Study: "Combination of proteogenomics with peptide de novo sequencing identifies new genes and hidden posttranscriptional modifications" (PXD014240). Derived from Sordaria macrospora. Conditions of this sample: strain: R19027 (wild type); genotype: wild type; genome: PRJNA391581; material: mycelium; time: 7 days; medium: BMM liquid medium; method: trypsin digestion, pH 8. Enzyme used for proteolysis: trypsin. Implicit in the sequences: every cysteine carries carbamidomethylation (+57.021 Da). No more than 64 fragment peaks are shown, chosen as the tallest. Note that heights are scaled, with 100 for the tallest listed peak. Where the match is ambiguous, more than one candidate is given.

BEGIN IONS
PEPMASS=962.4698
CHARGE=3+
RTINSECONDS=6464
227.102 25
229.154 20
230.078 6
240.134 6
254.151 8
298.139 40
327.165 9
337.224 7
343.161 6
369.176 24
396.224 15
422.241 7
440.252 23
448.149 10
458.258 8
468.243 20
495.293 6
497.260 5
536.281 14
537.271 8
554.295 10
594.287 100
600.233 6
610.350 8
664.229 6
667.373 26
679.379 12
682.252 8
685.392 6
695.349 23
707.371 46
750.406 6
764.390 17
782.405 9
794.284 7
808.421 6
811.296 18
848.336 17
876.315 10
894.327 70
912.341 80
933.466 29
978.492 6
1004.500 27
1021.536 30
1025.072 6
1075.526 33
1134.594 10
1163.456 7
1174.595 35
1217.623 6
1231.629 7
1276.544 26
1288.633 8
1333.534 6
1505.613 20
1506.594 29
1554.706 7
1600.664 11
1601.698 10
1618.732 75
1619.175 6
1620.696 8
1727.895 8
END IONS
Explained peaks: 229.154 (y2); 448.149 (b5); 682.252 (b7); 811.296 (b8); 912.341 (b9); 1163.456 (b12); 1276.544 (b13); 1505.613 (b16); 1618.732 (b17); 664.229 (b7-H2O); 848.336 (b9-CH4SO); 894.327 (b9-H2O); 1554.706 (b17-CH4SO); 1600.664 (b17-H2O); 230.078 (internal-GGD); 298.139 (internal-PEA); 343.161 (internal-IGGD); 369.176 (internal-PEAA); 422.241 (internal-PPGIG); 468.243 (internal-PEAAV)
Match: GGM[Oxidation]GESFETPPGIGGDLPEAAVGGLSVGTLP
Conf.: 0.90
Mods: oxidation on M3
Error: +2.6 ppm
Explained intensity: 41%
Protein: Phosphoglycerate mutase family protein (SMACR_08675, A0A8S8ZLF3)
Neutral mass: 2884.388 Da
Order taken from the database: G1-E5, S6-F7, P10-G12, G14-D16, P18-T29, L30-P31